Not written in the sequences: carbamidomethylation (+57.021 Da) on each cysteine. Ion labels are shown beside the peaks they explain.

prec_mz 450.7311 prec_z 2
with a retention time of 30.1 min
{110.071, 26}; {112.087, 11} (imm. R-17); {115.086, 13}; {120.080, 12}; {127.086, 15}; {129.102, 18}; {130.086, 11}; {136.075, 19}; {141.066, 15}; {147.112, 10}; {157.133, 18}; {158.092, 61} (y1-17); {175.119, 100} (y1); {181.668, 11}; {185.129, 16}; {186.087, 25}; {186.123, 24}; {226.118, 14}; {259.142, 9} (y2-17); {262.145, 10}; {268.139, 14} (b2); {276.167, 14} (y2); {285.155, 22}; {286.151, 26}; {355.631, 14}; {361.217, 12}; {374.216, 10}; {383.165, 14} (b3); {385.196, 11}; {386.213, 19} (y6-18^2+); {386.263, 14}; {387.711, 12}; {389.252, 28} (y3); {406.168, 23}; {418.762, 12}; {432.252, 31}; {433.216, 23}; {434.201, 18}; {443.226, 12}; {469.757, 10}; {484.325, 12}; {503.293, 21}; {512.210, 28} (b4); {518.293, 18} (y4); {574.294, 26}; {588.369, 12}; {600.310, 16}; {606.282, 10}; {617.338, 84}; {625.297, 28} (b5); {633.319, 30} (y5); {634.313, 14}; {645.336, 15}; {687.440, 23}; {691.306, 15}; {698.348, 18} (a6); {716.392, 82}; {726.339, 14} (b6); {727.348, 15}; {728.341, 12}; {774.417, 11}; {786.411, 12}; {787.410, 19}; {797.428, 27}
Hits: {"[-17.0265]-QRDELTR": "confident, 99%"}
Molecular formula: C36H61N13O14
Theoretical neutral mass: 899.4461 Da
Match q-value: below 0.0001
Measured neutral mass: 899.448 Da
Apparently also in the isolation window: NAVNAAVSR [z=2] - b2 186.087, b3 285.155, y3 361.217, y4 432.252, y5 503.293, y6 617.338

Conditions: The origin of the sample is Mycobacterium tuberculosis H37Rv. Cultures induced with anhydrotetracycline 36 h, labelled with azidohomoalanine 12 h; newly synthesized proteins captured on alkyne click-chemistry resin, on-column trypsin digestion; label-free LC-MS/MS on Orbitrap Eclipse. Digest: trypsin. Spectra from Orbitrap Eclipse.